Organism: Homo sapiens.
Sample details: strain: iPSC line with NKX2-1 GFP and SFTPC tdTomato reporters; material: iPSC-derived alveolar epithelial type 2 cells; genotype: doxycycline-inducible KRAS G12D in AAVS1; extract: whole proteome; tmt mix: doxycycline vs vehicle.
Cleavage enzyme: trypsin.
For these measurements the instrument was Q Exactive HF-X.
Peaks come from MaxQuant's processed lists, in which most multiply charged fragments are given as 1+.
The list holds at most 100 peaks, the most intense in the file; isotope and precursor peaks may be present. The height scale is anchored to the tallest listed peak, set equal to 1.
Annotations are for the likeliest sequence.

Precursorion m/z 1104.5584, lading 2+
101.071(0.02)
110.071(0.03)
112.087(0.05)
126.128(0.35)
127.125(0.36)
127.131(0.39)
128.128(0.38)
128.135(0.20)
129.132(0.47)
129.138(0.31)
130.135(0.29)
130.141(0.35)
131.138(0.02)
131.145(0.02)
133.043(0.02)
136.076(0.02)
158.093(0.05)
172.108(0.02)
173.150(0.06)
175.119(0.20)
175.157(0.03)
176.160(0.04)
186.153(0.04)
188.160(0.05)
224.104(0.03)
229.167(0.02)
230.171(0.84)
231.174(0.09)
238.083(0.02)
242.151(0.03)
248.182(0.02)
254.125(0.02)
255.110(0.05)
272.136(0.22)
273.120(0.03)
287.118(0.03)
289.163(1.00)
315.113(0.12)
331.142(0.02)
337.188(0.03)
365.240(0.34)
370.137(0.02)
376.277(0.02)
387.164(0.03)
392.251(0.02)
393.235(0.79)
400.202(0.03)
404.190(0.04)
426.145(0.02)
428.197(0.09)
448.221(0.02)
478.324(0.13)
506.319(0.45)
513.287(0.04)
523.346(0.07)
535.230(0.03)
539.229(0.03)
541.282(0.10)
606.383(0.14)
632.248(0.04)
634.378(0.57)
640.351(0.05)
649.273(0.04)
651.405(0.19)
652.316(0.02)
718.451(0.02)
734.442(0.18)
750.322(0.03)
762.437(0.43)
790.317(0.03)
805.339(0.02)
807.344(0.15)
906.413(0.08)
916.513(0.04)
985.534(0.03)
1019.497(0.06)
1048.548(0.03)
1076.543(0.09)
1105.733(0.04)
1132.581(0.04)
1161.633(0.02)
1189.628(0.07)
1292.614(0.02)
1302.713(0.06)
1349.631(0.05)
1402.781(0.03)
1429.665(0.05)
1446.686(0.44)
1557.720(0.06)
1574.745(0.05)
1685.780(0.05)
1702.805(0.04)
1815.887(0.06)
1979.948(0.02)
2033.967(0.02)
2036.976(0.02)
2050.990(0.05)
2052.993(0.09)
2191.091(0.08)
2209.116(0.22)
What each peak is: 101.071 imm. Q, 112.087 imm. R-NH3, 126.128 reporter ion, 127.125 reporter ion, 127.131 reporter ion, 128.128 reporter ion, 128.135 reporter ion, 129.132 reporter ion, 129.138 reporter ion, 130.135 reporter ion, 130.141 reporter ion, 131.138 reporter ion, 131.145 reporter ion, 133.043 imm. C(cam), 136.076 imm. Y, 158.093 y1-NH3, 175.119 y1, 230.171 whole tag, 231.174 whole tag M+1, 242.151 internal LQ, 255.110 internal GTN-H2O, 272.136 y2-NH3, 273.120 internal GTN, 289.163 y2, 315.113 internal PGC(cam), 331.142 internal GC(cam)L, 365.240 a1, 387.164 y3-NH3, 393.235 b1, 404.190 y3, 428.197 internal PGC(cam)L, 478.324 a2, 506.319 b2, 535.230 y4, 541.282 internal PGC(cam)LL, 606.383 a3, 632.248 y5-NH3, 634.378 b3, 640.351 internal PGC(cam)LLV, 649.273 y5, 734.442 a4, 750.322 y6, 762.437 b4, 790.317 y7-NH3, 807.344 y7, 906.413 y8, 916.513 b6, 1019.497 y9, 1048.548 a7, 1076.543 b7, 1132.581 y10, 1161.633 a8, 1189.628 b8, 1292.614 y11, 1302.713 b9, 1349.631 y12, 1429.665 y13-NH3, 1446.686 y13, 1557.720 y14-NH3, 1574.745 y14, 1685.780 y15-NH3, 1702.805 y15, 1815.887 y16
Match: (tmt)-YLQQPGC(cam)LLVGTNMDNR (prob. 99%)
Modifications: a TMT 6/10/11-plex tag on the N-terminus and carbamidomethylation on C7 | Elemental formula: C91[13C]4H155N26[15N]O29S2 | Precursor error: -0.3 ppm | Share of listed intensity explained: 88% | Bond coverage: 16 of 16 | From protein: Glycerol-3-phosphate phosphatase (PGP, A6NDG6) | Organism: Homo sapiens | Residues whose order the peaks leave open: none